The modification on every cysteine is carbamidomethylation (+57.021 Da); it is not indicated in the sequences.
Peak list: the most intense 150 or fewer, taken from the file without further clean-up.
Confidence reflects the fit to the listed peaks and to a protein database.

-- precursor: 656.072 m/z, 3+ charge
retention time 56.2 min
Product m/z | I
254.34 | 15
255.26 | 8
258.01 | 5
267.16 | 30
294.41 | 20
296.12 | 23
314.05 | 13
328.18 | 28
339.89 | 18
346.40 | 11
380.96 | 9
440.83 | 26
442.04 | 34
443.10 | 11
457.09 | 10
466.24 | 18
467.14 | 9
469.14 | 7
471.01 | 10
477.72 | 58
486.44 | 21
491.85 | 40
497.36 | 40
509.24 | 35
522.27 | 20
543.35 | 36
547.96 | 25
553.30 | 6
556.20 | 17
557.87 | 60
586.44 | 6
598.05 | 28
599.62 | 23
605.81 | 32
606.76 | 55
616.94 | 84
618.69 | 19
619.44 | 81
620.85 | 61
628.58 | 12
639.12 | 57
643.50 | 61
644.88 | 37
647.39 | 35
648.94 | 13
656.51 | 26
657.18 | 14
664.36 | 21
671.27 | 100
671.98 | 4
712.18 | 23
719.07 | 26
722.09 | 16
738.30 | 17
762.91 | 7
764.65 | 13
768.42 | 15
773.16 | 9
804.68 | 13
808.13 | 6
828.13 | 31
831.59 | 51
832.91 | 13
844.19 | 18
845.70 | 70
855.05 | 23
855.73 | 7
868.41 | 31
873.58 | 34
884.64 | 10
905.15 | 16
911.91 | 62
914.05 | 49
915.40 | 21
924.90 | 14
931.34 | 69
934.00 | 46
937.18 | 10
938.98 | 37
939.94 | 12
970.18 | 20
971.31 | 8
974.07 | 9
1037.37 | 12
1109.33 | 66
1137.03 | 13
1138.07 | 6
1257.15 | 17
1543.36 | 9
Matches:
- VGTIATVLQLLKLPDGTVK: 0.98
Molecular formula: C90H160N22O26 | Monoisotopic mass: 1965.1874 Da | Share of listed intensity explained: 18% | Bonds covered: 7 of 18 | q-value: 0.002 | Residues whose order the peaks leave open: G2-T3, I4-A5, V7-L8, Q9-L11, L13-K19
Peaks accounted for:
258.01 b3
442.04 b5 or b9^2
469.14 y13-H2O^3
509.24 y14^3
543.35 b6
606.76 y11^2
619.44 b12^2
712.18 y13^2 or y7-NH3
762.91 y14^2
855.05 y16^2
934.00 y18^2
1109.33 b11

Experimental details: Peptides were generated by digestion with trypsin. These are CID spectra acquired on LTQ Orbitrap. MS2 resolution: low (0.5 m/z tolerance).